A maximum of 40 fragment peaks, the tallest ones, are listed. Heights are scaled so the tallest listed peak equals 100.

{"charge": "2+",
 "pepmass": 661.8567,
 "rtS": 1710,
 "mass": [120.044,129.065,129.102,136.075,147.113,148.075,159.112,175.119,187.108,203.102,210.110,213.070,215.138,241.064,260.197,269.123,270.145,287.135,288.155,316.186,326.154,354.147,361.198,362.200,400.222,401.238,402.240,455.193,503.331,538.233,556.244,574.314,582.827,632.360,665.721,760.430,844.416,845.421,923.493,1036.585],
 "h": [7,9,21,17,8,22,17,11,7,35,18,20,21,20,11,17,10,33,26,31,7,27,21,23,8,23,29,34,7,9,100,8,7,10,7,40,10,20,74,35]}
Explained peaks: y1 +K (147.113), y4 +SLR (503.331), y5 +E (632.360), y6 +Q (760.430), y7 +Y (923.493), y8 +L (1036.585), y9^2 +Q (582.827), b3 +ASQ (287.135), b4 +L (400.222), y1-18 (129.102), y9-17^2 (574.314), b3-18 (269.123), Y immonium (136.075)
Peptide: ASQLYQESLRK, 0.99
Calculated monoisotopic mass: 1321.6990 Da
Bond coverage: 7 of 10
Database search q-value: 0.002
Cleavage: one end was not made by the enzyme
Residues the ladder does not order: A1-S2, S8-R10

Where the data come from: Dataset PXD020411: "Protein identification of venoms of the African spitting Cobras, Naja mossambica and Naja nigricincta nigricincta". Organisms in this study: Naja mossambica and Naja nigricincta nigricincta. Conditions of this sample: material: venom; extract: unstained SDS-PAGE, in-gel trypsin digestion; method: DDA re-run with precursor exclusion list. Proteins were cut into peptides with trypsin.